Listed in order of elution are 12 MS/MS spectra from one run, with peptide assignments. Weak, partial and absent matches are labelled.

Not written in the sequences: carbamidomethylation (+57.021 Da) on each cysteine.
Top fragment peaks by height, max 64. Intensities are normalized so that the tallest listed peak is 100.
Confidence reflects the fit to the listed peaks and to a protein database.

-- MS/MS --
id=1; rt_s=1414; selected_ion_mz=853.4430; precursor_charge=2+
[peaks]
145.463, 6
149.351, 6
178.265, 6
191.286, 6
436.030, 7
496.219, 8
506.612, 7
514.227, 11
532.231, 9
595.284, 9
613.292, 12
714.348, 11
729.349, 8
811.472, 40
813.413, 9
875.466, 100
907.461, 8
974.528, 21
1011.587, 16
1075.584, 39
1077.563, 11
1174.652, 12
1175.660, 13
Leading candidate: AASGSGTVTVPM(+15.99)QGTVVK
Reliability: 0.55
Competing matches: anything else, probability 0.45
Annotated peaks: y8 875.466 | y9 974.528 | y10 1075.584 | y11 1174.652 | b7 532.231 | y8-CH4SO 811.472 | y10-CH4SO 1011.587 | b7-H2O 514.227 | b8-H2O 613.292 | b9-H2O 714.348 | b10-H2O 813.413 | y11 13C 1175.660

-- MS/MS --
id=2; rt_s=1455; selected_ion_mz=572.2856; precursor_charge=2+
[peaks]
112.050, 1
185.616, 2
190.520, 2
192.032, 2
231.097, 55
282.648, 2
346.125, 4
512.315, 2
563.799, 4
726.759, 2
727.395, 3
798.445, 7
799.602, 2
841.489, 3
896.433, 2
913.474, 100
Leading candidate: IRIETNADPD
Reliability: 0.75
Competing matches: anything else, probability 0.25
Annotated peaks: y2 231.097 | y3 346.125 | b4 512.315 | b7 798.445 | b8 913.474

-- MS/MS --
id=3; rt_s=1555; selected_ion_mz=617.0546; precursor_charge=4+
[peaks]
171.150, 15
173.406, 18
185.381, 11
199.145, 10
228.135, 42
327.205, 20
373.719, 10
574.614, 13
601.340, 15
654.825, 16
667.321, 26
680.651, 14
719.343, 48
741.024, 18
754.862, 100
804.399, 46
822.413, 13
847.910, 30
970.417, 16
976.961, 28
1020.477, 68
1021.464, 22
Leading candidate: VQVVSGGGSSVAEQLREDPQ(+0.98)EHR
Reliability: 0.80
Competing matches: anything else, probability 0.20
Annotated peaks: y5 667.321 | y10++ 654.825 | y11++ 719.343 | y12++ 754.862 | y13++ 804.399 | y14++ 847.910 | y18++ 976.961 | y19++ 1020.477 | y19+++ 680.651 | b2 228.135 | b3 327.205 | precursor+++ 822.413 | internal VV-CO 171.150 | internal VV 199.145

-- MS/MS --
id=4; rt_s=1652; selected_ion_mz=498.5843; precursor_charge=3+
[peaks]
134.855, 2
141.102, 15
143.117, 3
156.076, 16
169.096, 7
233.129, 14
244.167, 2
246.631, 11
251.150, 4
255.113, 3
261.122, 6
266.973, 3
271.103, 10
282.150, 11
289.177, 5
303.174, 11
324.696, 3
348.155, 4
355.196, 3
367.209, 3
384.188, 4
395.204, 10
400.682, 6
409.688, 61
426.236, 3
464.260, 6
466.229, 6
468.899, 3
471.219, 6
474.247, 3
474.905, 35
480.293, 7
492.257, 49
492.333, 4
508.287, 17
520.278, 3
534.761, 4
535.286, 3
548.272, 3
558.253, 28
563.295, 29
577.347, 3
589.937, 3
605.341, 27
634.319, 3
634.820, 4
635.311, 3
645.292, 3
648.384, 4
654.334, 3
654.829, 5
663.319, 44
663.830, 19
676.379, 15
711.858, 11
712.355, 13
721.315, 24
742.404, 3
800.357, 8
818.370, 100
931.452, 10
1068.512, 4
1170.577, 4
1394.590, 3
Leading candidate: APGTVHIPYSSLDH
Reliability: 0.99
Annotated peaks: y1 156.076 | y2 271.103 | y3 384.188 | y4 471.219 | y5 558.253 | y6 721.315 | y7 818.370 | y7++ 409.688 | y8 931.452 | y8++ 466.229 | y9 1068.512 | y9++ 534.761 | y11++ 634.820 | y12++ 663.319 | y13++ 711.858 | y13+++ 474.905 | b2 169.096 | b5 426.236 | b6 563.295 | b6++ 282.150 | b7 676.379 | y7-H2O 800.357 | y7-H2O++ 400.682 | a2 141.102 | a7 648.384 | internal PY-CO 233.129 | internal HI 251.150 | internal PY 261.122 | internal PYS 348.155 | internal PGTV 355.196 | internal GTVH 395.204 | internal PGTVH 492.257 | internal PYSSL 548.272 | internal PGTVHI 605.341 | y13++ 13C 712.355

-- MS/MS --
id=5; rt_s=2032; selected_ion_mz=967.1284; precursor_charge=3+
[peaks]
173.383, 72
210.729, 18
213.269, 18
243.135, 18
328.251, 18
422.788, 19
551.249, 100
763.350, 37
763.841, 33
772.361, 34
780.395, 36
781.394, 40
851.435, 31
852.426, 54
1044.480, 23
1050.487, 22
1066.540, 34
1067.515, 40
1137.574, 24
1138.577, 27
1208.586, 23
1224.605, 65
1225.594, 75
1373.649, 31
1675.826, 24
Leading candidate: IEFASSSNHALTDSTISANTASFSN(+0.98)GLR
Reliability: 0.75
Competing matches: anything else, probability 0.25
Annotated peaks: y7 781.394 | y8 852.426 | y10 1067.515 | y11 1138.577 | y12 1225.594 | b2 243.135 | b10 1044.480 | b13 1373.649 | y10-NH3 1050.487 | b15-H2O++ 772.361

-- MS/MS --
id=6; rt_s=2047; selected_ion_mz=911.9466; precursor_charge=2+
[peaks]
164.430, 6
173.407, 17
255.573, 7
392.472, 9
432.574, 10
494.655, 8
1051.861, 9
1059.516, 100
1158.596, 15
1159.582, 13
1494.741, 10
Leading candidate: SQ(+0.98)IATYVPGN(+0.98)FPDNVAK
Reliability: 0.35
Competing matches: SQ(+0.98)IATYVPGNFPDN(+0.98)VAK, probability 0.20; anything else, probability 0.45
The doubt is over which residue is modified.
Annotated peaks, taking the likeliest candidate: y10 1059.516 | y11 1158.596

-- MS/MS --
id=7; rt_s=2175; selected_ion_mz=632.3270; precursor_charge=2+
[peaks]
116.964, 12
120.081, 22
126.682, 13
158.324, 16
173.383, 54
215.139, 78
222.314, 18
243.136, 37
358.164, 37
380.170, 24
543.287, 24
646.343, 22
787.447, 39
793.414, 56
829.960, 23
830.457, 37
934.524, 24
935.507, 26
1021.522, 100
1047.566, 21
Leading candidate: LEDLFEQIQ(+0.98)K
Reliability: 0.45
Competing matches: LEDLFEQ(+0.98)IQK, probability 0.40; anything else, probability 0.15
The doubt is over which residue is modified.
Annotated peaks, taking the likeliest candidate: y5 646.343 | y6 793.414 | y8 1021.522 | b2 243.136 | b3 358.164 | a2 215.139 | F immonium 120.081

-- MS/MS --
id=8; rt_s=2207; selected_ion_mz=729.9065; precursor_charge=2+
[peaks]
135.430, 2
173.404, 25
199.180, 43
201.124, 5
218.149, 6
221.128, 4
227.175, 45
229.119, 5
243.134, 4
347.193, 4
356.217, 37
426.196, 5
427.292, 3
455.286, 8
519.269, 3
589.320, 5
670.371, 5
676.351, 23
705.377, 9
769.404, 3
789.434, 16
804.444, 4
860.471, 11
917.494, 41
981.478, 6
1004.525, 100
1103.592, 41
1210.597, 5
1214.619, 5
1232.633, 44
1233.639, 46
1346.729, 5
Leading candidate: LLEVSGALSQ(+0.98)LQ(+0.98)AK
Reliability: 0.98
Annotated peaks: y2 218.149 | y3 347.193 | y5 589.320 | y6 676.351 | y7 789.434 | y8 860.471 | y9 917.494 | y10 1004.525 | y11 1103.592 | y12 1232.633 | b2 227.175 | b3 356.217 | b4 455.286 | b7 670.371 | y2-NH3 201.124 | y12-H2O 1214.619 | a2 199.180 | a4 427.292 | internal EV 229.119 | internal LE 243.134 | y12 13C 1233.639

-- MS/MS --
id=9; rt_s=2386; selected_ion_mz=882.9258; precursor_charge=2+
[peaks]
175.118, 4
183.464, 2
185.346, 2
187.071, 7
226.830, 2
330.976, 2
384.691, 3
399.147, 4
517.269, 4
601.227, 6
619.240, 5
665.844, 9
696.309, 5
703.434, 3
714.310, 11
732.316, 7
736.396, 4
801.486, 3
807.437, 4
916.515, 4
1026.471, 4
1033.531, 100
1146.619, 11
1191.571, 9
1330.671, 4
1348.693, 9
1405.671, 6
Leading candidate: ETGEW(+15.99)LPEATIEAFR
Reliability: 0.40
Competing matches: anything else, probability 0.60
Annotated peaks: y1 175.118 | y6 736.396 | y7 807.437 | y9 1033.531 | y9++ 517.269 | y10 1146.619 | y11 1348.693 | b5 619.240 | b6 732.316 | y11-H2O 1330.671 | y11-H2O++ 665.844 | b4-H2O 399.147 | b5-H2O 601.227 | b6-H2O 714.310 | internal GE 187.071

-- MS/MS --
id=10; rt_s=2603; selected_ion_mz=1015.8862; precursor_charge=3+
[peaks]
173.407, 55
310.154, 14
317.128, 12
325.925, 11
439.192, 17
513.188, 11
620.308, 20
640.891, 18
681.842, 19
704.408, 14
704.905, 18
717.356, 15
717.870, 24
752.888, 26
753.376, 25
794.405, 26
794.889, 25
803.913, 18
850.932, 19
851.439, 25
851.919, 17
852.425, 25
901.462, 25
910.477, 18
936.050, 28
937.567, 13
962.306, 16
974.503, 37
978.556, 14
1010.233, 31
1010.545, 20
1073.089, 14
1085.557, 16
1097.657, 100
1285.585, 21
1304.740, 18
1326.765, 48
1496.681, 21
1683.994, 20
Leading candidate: TAHEVEIFGQHLAATLTQPSAQLLILDK with an M+1 precursor
Reliability: 0.90
Annotated peaks: y10 1097.657 | y12 1326.765 | b3 310.154 | b4 439.192 | b12++ 681.842 | b13++ 717.356 | b14++ 752.888 | b17++ 910.477 | b18++ 974.503 | b15-H2O++ 794.405 | b15-NH3++ 794.889 | b16-H2O++ 850.932 | b16-NH3++ 851.439 | b17-H2O++ 901.462

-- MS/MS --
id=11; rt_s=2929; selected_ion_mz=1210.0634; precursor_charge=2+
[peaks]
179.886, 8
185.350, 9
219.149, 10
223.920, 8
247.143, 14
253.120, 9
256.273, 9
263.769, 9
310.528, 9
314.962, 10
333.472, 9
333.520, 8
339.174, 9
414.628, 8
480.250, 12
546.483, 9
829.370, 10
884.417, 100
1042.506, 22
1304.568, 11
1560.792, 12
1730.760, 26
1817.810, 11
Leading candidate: FVIQGGSPTNNDFGTPGYSFADK
Reliability: 0.90
Annotated peaks: y4 480.250 | y8 884.417 | y12 1304.568 | y16 1730.760 | y17 1817.810 | b2 247.143 | a2 219.149

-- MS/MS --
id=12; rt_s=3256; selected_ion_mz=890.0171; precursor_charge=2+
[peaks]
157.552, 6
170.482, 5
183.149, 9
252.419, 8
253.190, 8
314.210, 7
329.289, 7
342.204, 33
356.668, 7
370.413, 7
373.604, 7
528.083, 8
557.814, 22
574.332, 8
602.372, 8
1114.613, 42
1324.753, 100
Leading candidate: LDIIPLPSSLEEALLR
Reliability: 0.60
Competing matches: anything else, probability 0.40
Annotated peaks: y10 1114.613 | y10++ 557.814 | y12 1324.753 | b3 342.204 | a3 314.210

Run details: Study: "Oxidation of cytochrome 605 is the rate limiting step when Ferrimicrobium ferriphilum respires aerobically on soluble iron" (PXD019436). Material from Ferrimicrobium acidiphilum DSM 19497 was analysed. Conditions of this sample: strain: DSM 19497; material: cells. Enzyme used for proteolysis: trypsin. Peptides were fragmented with HCD and the spectra were recorded on Orbitrap Fusion.